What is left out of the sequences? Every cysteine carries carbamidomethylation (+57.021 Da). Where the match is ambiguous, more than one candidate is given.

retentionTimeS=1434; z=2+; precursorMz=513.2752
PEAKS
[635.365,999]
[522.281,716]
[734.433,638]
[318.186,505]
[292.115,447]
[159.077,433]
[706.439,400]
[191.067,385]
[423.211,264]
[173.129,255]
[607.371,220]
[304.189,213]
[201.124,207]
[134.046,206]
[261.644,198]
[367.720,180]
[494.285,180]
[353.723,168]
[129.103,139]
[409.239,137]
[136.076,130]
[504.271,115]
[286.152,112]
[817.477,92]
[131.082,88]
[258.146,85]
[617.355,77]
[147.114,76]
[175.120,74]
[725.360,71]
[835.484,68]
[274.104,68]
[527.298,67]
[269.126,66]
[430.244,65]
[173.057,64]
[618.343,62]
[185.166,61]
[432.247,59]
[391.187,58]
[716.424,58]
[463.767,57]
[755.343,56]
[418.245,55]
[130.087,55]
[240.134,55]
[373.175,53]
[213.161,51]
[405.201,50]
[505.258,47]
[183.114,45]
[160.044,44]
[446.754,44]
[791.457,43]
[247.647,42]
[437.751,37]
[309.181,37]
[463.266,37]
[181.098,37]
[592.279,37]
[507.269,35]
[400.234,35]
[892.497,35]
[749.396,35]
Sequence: ERHVLVTGD, confident, 99%
PTMs: none | Elemental formula: C43H72N14O15 | Theoretical neutral mass: 1024.5302 Da | Intensity explained: 83% | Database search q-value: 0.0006 | Taxon: Homo sapiens
Fragment assignments: 131.082: TG-CO internal, 134.046: y1, 159.077: TG internal, 173.057: y2-H2O, 173.129: VT-CO internal, 183.114: VT-H2O internal, 185.166: VL-CO internal, 191.067: y2, 201.124: VT internal, 213.161: VL internal, 240.134: VTG-H2O internal, 258.146: VTG internal, 261.644: b4++, 269.126: b2-NH3, 274.104: y3-H2O, 286.152: b2, 292.115: y3, 309.181: b5-H2O++, 318.186: b5++, 367.720: b6++, 373.175: y4-H2O, 391.187: y4, 405.201: b3-H2O, 409.239: b7-H2O++, 418.245: b7++, 423.211: b3, 437.751: b8-H2O++, 446.754: b8++, 494.285: a4, 504.271: y5, 505.258: b4-NH3, 522.281: b4, 607.371: a5, 617.355: b5-H2O, 618.343: b5-NH3, 635.365: b5, 706.439: a6, 716.424: b6-H2O, 734.433: b6, 817.477: b7-H2O, 835.484: b7, 892.497: b8

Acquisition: The sample was sourced from Homo sapiens. Recorded for this sample: material: lens fiber cells; extract: urea-insoluble fraction; lens region: inner nucleus. Protease: trypsin. Instrument: Q Exactive, HCD.